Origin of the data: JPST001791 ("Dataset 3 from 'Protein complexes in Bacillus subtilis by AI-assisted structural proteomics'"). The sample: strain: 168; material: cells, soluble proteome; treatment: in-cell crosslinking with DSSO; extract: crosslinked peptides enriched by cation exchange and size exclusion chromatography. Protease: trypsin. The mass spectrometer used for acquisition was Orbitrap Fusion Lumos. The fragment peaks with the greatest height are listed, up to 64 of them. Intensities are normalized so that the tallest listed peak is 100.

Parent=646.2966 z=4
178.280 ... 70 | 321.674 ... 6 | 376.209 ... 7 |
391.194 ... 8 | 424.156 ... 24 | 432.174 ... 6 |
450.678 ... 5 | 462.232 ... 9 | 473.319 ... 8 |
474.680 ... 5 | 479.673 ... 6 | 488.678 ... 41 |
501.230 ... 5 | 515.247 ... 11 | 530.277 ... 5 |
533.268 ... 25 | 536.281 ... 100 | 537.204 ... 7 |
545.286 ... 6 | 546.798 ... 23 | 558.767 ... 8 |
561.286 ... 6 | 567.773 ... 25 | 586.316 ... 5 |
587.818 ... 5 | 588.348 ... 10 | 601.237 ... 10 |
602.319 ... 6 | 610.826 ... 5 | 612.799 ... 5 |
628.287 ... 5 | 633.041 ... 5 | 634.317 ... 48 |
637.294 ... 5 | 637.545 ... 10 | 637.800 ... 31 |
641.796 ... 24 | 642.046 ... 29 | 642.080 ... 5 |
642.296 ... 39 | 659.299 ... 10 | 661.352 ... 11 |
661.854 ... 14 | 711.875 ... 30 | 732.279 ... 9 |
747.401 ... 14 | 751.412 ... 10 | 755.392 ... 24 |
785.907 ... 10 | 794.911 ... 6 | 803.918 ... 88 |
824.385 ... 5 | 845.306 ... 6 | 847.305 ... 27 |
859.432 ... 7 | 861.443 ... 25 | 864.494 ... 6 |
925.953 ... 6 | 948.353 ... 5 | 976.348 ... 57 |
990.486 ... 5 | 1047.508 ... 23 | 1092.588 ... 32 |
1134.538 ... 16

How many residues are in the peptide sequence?
It has 22 residues.

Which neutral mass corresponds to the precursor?
From (m/z − 1.00728) × 4 we get 2581.157 Da.

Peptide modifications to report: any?
Nope.

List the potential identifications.
YGHNEMDEPSTTQPMLYDAVRK [99%]

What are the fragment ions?
- 376.209: y6^2
- 424.156: b7^2
- 473.319: y4
- 479.673: b8-H2O^2
- 488.678: b8^2
- 515.247: int PSTTQ
- 536.281: y14^3
- 537.204: b9^2
- 546.798: y9^2
- 588.348: y5
- 601.237: b5
- 602.319: y10-NH3^2
- 610.826: y10^2
- 641.796: precursor-H2O^4
- 642.046: precursor-NH3^4
- 642.296: precursor-NH3^4 M+1
- 661.352: y11^2
- 661.854: y11^2 M+1
- 711.875: y12^2
- 732.279: b6
- 751.412: y6
- 755.392: y13^2
- 794.911: y14-H2O^2
- 803.918: y14^2
- 847.305: b7
- 859.432: y15-H2O^2
- 864.494: y7
- 925.953: y16^2
- 948.353: a8
- 976.348: b8
- 1092.588: y9